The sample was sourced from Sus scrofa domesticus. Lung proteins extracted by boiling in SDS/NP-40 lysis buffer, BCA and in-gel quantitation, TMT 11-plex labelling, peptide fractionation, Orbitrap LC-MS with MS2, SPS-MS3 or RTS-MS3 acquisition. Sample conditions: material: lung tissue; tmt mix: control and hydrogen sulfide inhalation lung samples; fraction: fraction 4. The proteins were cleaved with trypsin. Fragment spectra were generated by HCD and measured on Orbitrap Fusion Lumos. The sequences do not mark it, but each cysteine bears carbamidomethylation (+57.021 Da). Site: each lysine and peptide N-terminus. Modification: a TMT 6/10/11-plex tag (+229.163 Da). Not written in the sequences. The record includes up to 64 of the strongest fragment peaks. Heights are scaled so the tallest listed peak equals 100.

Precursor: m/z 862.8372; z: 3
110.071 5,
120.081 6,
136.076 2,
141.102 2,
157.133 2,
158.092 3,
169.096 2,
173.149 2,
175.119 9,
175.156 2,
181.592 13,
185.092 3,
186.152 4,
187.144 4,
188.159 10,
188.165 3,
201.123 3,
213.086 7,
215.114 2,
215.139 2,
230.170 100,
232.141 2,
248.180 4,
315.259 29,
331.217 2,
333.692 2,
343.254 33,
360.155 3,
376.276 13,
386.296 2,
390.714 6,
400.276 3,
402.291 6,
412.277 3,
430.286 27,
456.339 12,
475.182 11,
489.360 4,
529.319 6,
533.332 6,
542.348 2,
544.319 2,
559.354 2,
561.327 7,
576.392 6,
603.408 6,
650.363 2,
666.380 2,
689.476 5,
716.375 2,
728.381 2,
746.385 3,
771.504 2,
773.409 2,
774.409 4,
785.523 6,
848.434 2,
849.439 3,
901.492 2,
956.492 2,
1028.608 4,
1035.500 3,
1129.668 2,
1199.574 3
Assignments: {"y1": 175.119, "y2": 232.141, "y5": 559.354, "y7": 785.523, "y9": 1028.608, "b1": 343.254, "b2": 456.339, "b3": 603.408, "b5": 771.504, "b12(2+)": 901.492, "y1-NH3": 158.092, "y2-NH3": 215.114, "a1": 315.259, "DKDQ internal": 716.375, "imm F": 120.081, "whole tag": 230.170}
Putative IDs: {"IIFPAAEDKDQDLITIIGR": 0.99}
Modified residues: only the fixed ones
Theoretical neutral mass: 2585.4834 Da
Precursor mass error: +2.4 ppm
Explained intensity: 50%
Bonds covered: 9 of 18
From protein: Vigilin (HDLBP, A0A0B8S073)
Location: 761-779
Protein's organism: Sus scrofa
Neutral mass: 2585.490 Da